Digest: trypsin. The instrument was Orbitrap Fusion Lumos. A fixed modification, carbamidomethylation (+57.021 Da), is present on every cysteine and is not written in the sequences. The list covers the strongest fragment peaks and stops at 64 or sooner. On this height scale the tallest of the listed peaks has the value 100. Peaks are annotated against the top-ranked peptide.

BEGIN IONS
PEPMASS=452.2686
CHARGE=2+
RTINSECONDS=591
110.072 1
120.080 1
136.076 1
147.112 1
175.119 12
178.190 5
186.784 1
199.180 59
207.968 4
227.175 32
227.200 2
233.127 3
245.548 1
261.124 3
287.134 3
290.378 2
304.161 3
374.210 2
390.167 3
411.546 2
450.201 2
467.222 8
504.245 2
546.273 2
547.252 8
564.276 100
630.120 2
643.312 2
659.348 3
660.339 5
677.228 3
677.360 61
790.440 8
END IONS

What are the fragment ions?
y1 175.119, y2 304.161, y3 467.222, y4 564.276, y5 677.360, y6 790.440, b2 227.175, y2-17 287.134, y3-17 450.201, y4-17 547.252, y5-18 659.348, y5-17 660.339, a2 199.180, internal-PY-28 233.127, internal-PY 261.124, internal-PYE 390.167, imm Y 136.076

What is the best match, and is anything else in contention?
LILPYER (0.99)

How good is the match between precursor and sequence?
The error is +0.1 ppm, given a calculated m/z of 452.2686.

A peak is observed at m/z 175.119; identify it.
Ion: y1. m/z: 175.119. Corresponds to the last residue (R), charge 1+.

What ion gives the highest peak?
m/z: 564.276 | Ion: y4 | Description: the last 4 residues (PYER), charge 1+

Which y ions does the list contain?
y1, y2, y3, y4, y5 and y6.